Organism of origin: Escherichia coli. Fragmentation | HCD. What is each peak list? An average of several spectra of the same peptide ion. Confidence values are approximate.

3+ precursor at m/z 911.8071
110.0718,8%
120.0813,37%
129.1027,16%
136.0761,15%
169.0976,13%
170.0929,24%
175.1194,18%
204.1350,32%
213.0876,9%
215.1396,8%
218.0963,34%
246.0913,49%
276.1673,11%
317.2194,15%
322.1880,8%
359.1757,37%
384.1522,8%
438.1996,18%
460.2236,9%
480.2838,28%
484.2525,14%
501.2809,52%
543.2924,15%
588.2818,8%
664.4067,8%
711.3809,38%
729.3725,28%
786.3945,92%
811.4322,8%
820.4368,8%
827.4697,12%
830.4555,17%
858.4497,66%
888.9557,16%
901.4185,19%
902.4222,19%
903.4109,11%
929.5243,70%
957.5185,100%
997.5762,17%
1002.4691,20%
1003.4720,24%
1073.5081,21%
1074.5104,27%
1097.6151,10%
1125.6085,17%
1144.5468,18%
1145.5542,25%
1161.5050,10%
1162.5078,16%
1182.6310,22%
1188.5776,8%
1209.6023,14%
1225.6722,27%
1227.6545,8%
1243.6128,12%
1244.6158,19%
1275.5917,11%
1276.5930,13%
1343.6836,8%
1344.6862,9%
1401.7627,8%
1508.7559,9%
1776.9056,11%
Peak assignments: [(204.14, "y2"), (317.22, "y3"), (480.28, "y4"), (664.41, "y6"), (827.47, "y7"), (997.58, "y9"), (1225.67, "y11"), (1776.91, "y17"), (888.96, "y17^2"), (543.29, "b5"), (711.38, "b7"), (858.45, "b8"), (957.52, "b9"), (1125.61, "b11"), (1182.63, "b12"), (1508.76, "b15"), (129.10, "y1-H2O"), (830.46, "a8"), (929.52, "a9"), (1097.62, "a11"), (384.15, "int GPDN"), (438.20, "int PAGPD"), (120.08, "imm F"), (136.08, "imm Y")]
Rank 1: RGESLPAFVPAGPDNPMGLYAIYIGK
Estimated probability: 99%
Close rivals: none
Modifications: none
Molecular formula: C126H193N31O35S
Monoisotopic mass: 2732.3996 Da
Share of listed intensity explained: 45%
Bonds covered: 13 of 25
Order not fixed by the main ion series: R1-L5, P6-A7, P10-A11, P13-N15, P16-M17, G18-L19, A21-I22, G25-K26